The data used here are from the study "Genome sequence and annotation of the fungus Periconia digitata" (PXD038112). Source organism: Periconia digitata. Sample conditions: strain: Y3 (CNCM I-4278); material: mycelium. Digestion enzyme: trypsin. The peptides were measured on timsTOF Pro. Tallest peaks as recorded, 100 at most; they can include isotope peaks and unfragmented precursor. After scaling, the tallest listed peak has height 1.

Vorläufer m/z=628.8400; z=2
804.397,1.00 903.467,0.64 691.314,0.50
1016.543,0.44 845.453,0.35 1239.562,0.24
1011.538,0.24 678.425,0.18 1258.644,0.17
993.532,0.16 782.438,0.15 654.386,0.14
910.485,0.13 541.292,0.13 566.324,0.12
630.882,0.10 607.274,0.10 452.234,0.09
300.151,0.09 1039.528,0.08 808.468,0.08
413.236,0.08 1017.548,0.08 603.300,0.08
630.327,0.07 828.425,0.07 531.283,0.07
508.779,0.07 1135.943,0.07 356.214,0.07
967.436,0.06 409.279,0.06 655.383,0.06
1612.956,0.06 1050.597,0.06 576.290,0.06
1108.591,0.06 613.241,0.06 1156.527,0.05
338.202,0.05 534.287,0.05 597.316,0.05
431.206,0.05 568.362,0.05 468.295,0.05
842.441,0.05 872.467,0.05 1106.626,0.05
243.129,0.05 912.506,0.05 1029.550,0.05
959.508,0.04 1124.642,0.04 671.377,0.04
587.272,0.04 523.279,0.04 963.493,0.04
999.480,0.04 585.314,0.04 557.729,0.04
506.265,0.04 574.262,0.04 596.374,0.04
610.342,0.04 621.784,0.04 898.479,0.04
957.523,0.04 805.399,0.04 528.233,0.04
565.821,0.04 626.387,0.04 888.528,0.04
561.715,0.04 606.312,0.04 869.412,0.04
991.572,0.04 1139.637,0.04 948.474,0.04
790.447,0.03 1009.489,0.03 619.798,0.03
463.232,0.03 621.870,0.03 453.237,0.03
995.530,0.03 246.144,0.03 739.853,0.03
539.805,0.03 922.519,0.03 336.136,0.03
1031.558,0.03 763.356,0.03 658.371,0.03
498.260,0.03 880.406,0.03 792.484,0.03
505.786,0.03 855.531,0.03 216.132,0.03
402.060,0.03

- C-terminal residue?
  N = asparagine.

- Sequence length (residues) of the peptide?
  A total of 11 residues.

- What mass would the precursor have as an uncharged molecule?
  The m/z less the proton mass (1.00728), all multiplied by 2, is 1255.665 Da.

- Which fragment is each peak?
    246.14 y2
  300.15 b3
  413.24 b4
  523.28 b5-18
  541.29 b5
  603.30 y5
  654.39 b6
  782.44 b7
  910.49 b8
  957.52 y8
  993.53 b9-18
  1011.54 b9
  1106.63 b10-18
  1124.64 b10

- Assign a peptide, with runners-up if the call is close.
  GEILQLQQTIN, almost certain

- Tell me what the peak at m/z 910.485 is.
  The ion observed at m/z 910.485 is b8. It represents the first 8 residues (GEILQLQQ), charge 1+.

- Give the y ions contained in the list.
  y2, y5 and y8.